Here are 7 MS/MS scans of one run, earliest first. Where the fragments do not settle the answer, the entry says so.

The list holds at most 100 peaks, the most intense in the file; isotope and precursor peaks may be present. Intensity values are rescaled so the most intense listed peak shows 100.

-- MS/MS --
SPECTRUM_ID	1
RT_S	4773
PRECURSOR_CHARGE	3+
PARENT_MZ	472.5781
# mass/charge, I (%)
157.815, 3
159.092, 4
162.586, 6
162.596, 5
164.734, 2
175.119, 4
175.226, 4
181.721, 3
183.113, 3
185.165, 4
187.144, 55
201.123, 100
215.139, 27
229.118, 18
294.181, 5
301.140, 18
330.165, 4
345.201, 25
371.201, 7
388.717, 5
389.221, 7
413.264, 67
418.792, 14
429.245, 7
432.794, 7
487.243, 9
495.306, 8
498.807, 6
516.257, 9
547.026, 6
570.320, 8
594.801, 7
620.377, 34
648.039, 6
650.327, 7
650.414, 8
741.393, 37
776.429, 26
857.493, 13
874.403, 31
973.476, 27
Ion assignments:
294.181,y2
620.377,y5
874.403,y7
973.476,y8
487.243,y8++
229.118,b2
330.165,b3
345.201,y6-H3PO4++
776.429,y7-H3PO4
388.717,y7-H3PO4++
201.123,a2
187.144,int. LT-CO
215.139,int. LT
Peptide call: DLTIVSS(ph)PTKFK (strong, 95%)
Molecular formula: C61H103N14O22P
Error: +1.1 ppm
Protein: Protein AHNAK2 (LOC113057207, A0A6P6L6M2)

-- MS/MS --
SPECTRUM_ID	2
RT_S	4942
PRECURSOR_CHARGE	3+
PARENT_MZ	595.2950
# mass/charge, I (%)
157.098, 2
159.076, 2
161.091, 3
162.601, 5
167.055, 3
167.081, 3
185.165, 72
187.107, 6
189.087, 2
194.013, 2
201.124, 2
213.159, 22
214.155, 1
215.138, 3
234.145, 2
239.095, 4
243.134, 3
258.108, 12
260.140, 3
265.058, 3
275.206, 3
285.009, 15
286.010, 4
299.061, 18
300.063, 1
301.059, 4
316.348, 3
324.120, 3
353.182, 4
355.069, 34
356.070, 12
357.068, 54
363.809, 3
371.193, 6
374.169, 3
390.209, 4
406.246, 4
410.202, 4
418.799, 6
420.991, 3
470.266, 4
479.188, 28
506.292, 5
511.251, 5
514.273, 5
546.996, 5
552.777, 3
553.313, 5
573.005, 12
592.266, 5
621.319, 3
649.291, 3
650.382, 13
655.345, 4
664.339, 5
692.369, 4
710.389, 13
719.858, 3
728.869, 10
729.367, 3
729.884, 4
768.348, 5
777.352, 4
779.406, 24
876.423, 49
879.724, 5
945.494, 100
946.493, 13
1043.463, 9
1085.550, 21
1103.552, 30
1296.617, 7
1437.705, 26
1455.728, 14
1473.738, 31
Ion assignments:
275.206,y2
406.246,y3
553.313,y4
779.406,y6
390.209,y6++
1043.463,y8
213.159,b2
470.266,b4
664.339,y5-H2O
945.494,y8-H3PO4
1103.552,y10-H3PO4
592.266,y10-H2O++
1296.617,y11-H2O
649.291,y11-NH3++
1473.738,y13-H3PO4
777.352,y13-H2O++
185.165,a2
159.076,int. GT
215.138,int. IE-CO
243.134,int. IE
258.108,int. EQ
260.140,int. MK
265.058,int. PS(ph)
353.182,int. IEQ-H2O
371.193,int. IEQ
374.169,int. PEF
946.493,y8-H3PO4 13C
Peptide call: VIEQLGTPS(ph)PEFMKK (very strong, 99%)
Molecular formula: C77H127N18O26PS
Error: +0.2 ppm

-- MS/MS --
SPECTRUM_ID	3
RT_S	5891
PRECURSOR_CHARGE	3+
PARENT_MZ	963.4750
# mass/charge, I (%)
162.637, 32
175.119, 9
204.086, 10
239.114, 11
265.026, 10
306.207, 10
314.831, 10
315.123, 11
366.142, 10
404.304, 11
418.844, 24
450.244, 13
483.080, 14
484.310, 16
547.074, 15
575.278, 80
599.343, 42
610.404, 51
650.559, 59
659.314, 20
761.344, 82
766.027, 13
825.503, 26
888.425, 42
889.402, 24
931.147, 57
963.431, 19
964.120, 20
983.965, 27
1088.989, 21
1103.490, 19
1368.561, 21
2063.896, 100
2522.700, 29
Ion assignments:
175.119,y1
610.404,y5
2063.896,y18
1088.989,y19++
484.310,b4
599.343,b5
825.503,b7
Peptide call: LIKEDLLPLTAQEDEDS(ph)C(cam)GAPPLKR (moderate, 75%); LIKEDLLPLT(ph)AQEDEDSC(cam)GAPPLKR (very weak, 15%)

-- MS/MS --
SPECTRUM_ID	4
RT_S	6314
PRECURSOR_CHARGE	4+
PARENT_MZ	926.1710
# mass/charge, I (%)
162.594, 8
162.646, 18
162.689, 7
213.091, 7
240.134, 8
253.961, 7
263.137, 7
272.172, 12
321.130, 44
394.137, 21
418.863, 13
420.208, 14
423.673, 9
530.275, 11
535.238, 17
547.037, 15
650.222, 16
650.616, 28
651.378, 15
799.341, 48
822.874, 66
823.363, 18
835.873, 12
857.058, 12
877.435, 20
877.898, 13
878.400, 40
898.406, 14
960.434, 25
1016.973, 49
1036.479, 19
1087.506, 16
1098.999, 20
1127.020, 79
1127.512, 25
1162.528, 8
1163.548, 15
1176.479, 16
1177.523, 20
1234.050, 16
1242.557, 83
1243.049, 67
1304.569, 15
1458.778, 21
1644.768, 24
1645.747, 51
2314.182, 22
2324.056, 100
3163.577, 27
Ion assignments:
420.208,y4
535.238,y5
799.341,y7
898.406,y8
1304.569,y11
1644.768,y14
822.874,y14++
960.434,y16++
1016.973,y17++
1127.020,y19++
2324.056,y20
1162.528,y20++
1242.557,y21++
1087.506,b10
877.898,y15-H2O++
878.400,y15-NH3++
1234.050,y21-NH3++
240.134,b2-H2O
651.378,b6-H2O
1127.512,y19++ 13C
1243.049,y21++ 13C
Peptide call: EKGILQGC(cam)NSMC(cam)AGYLFQPDKQYDVTYDTGDK (strong, 85%); EKGLLQGC(cam)NSMC(cam)AGYLFQPDKQYDVTYDTGDK (very weak, 5%)
Molecular formula: C159H241N41O55S3
Error: +1.8 ppm

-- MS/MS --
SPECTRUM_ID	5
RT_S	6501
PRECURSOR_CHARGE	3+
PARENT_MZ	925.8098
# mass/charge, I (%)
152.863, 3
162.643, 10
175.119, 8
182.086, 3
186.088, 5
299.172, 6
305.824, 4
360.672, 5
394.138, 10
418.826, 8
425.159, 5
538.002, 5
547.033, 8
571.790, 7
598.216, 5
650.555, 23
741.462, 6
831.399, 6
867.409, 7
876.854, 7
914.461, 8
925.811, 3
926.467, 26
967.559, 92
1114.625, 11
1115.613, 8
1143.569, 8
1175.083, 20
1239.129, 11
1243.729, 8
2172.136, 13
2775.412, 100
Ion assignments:
175.119,y1
741.462,y6
967.559,y8
1114.625,y9
1175.083,y19++
1239.129,y20++
186.088,b2
299.172,b3
914.461,b8
571.790,b10++
831.399,b14++
925.811,prec+++
2775.412,prec
Peptide call: NALKQETEVELYNEFPEPIKLDR (strong, 90%)
Molecular formula: C124H195N31O41
Error: -1.8 ppm

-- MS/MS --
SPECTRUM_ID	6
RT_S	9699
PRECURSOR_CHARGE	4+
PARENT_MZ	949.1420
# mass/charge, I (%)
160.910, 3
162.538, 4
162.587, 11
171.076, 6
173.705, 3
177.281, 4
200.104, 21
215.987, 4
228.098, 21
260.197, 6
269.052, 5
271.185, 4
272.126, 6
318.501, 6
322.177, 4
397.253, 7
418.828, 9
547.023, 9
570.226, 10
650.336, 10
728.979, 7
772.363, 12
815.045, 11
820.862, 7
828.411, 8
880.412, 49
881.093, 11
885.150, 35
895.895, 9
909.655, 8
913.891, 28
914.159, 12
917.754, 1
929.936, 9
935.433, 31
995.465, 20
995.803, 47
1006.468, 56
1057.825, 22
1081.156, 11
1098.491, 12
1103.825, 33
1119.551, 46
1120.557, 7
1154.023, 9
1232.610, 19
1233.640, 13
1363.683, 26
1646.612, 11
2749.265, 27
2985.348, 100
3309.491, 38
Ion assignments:
260.197,y2
397.253,y3
772.363,y6
935.433,y7
1006.468,y8
1119.551,y9
1232.610,y10
1363.683,y11
728.979,y18+++
269.052,b2
171.076,b2-H3PO4
272.126,b3-H3PO4
1120.557,y9 13C
Peptide call: TS(ph)TSSWSEEPVHSNMDIS(ph)TGHMILAYMEDHLK (very weak, 15%); TS(ph)TS(ph)SWSEEPVHSNMDISTGHMILAYMEDHLK (very weak, 10%); TS(ph)TSSWSEEPVHS(ph)NMDISTGHMILAYMEDHLK (very weak, 10%); TS(ph)TSS(ph)WSEEPVHSNMDISTGHMILAYMEDHLK (very weak, 10%); anything else (weak, 55%)

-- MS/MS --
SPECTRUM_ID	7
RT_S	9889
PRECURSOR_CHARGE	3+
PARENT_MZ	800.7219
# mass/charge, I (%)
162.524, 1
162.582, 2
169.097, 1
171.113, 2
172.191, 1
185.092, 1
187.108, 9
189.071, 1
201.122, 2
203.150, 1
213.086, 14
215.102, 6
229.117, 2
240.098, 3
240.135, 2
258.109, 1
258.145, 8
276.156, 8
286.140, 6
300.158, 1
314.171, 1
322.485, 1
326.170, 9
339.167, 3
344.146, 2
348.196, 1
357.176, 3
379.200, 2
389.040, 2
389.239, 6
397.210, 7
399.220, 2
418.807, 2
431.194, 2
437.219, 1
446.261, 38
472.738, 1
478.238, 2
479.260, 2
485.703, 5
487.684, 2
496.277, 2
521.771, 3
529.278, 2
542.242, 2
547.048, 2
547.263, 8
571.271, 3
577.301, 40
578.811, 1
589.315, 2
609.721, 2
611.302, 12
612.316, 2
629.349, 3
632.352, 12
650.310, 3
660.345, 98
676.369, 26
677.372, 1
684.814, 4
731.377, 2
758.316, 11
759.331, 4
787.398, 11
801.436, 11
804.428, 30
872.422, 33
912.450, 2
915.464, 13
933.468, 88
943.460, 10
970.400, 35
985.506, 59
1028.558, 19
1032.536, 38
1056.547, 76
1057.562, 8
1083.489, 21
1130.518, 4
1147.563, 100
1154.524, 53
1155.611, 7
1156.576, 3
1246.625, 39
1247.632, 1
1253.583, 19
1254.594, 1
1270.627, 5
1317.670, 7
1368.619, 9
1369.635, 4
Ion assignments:
276.156,y2
389.239,y3
446.261,y4
577.301,y5
676.369,y6
804.428,y7
933.468,y8
1032.536,y9
1147.563,y10
1246.625,y11
1317.670,y12
478.238,b4
758.316,b6
970.400,b8
485.703,b8++
1083.489,b9
542.242,b9++
1154.524,b10
1253.583,b11
1368.619,b12
684.814,b12++
258.145,y2-H2O
787.398,y7-NH3
915.464,y8-H2O
547.263,b5-H3PO4
660.345,b6-H3PO4
379.200,b7-H3PO4++
872.422,b8-H3PO4
985.506,b9-H3PO4
1056.547,b10-H3PO4
1155.611,b11-H3PO4
1270.627,b12-H3PO4
171.113,int. AV
185.092,int. PD-CO
187.108,int. VD-CO
189.071,int. MG
201.122,int. DL-CO
213.086,int. PD
215.102,int. VD
229.117,int. DL
240.098,int. EQ-H2O
258.109,int. EQ
286.140,int. AVD
314.171,int. VDV
326.170,int. IPD
339.167,int. VEQ-H2O
344.146,int. DVE
357.176,int. VEQ
397.210,int. PDLA
399.220,int. DLAV
431.194,int. MGLE
496.277,int. PDLAV
611.302,int. PDLAVD
677.372,y6 13C
1247.632,y11 13C
1254.594,b11 13C
Peptide call: ASRYS(ph)IPDLAVDVEQVMGLEK (strong, 95%); AS(ph)RYSIPDLAVDVEQVMGLEK (very weak, 5%)
Molecular formula: C101H167N26O37PS
Error: -0.2 ppm

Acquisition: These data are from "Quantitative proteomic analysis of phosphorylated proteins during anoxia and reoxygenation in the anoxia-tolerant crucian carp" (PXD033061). Origin (species): Carassius carassius. Sample details: material: brain; extract: phosphopeptides (TiO2 enrichment). The digesting enzyme was trypsin. Tandem mass spectra were obtained on Q Exactive.